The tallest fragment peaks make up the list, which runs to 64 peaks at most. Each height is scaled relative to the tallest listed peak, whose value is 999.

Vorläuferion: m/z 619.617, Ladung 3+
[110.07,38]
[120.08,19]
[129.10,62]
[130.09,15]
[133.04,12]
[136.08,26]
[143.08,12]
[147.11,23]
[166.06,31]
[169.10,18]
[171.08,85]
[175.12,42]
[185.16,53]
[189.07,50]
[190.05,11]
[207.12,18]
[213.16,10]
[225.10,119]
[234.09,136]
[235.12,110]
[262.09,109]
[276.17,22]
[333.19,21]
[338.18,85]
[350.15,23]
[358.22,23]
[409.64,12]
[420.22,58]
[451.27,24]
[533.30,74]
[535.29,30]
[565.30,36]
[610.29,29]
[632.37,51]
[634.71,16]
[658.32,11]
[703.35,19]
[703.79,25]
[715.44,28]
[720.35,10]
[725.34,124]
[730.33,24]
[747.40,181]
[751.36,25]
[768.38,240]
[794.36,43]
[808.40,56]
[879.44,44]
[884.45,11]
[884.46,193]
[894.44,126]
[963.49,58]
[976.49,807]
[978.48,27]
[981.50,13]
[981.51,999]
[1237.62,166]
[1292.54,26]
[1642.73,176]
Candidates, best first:
* SHLLNC[Carbamidomethyl]C[Trioxidation]PHDVLSGTR 90%
Modifications: carbamidomethylation on C6 and trioxidation on C7
Chemical formula: C74H121N25O27S2
Calculated mass: 1855.8305 Da
Matched intensity: 48%
Bonds covered: 14 of 15
Order not fixed by the main ion series: S1-H2
Peak annotations:
imm H	110.07
imm C(cam)	133.04
y(1)	175.12
internal VL-CO	185.16
internal PH-CO	207.12
internal VL	213.16
b(2)	225.10
internal PH	235.12
y(2)	276.17
y(3)	333.19
b(3)	338.18
internal PHD	350.15
y(4)	420.22
b(4)	451.27
y(5)	533.30
y(6)	632.37
y(12)++	703.79
b(6)	725.34
y(7)	747.40
y(8)	884.46
y(9)-H2O	963.49
y(9)	981.51
y(11)	1292.54

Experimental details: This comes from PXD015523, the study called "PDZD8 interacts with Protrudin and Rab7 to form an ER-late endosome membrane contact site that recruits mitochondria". Origin (species): Homo sapiens. Sample conditions: strain: HCT116; material: cells; treatment: DSP crosslinking; extract: immunoprecipitation, on-bead tryptic digest. Cleaved with trypsin. Spectra from Q Exactive Plus. Processing: isotope clusters collapsed and converted to charge 1; other peaks left as measured.